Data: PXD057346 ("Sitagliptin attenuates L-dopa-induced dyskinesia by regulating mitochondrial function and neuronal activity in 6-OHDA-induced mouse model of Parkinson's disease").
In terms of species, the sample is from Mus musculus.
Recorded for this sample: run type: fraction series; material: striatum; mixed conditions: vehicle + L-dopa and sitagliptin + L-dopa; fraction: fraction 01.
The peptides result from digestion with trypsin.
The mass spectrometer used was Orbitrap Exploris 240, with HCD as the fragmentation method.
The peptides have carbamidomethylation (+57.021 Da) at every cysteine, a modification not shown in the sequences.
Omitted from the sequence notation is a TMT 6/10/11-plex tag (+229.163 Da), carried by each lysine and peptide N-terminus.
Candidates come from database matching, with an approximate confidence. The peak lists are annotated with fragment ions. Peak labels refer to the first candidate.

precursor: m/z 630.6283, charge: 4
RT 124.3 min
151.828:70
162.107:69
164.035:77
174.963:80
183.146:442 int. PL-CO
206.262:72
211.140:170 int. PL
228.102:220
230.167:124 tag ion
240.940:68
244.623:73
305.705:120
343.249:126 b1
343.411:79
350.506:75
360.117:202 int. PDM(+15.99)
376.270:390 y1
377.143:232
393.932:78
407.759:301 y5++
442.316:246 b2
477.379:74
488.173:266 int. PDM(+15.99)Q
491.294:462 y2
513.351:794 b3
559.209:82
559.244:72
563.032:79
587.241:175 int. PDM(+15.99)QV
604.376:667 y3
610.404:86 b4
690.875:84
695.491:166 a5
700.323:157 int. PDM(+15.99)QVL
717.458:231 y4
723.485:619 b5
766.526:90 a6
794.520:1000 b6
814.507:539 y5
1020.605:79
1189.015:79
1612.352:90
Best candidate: LVAPLAPDM(+15.99)QVLVIPLLDK, firm, 99%
Error: -14.8 ppm; Share of listed intensity explained: 79%; Backbone bonds with an ion: 11 of 18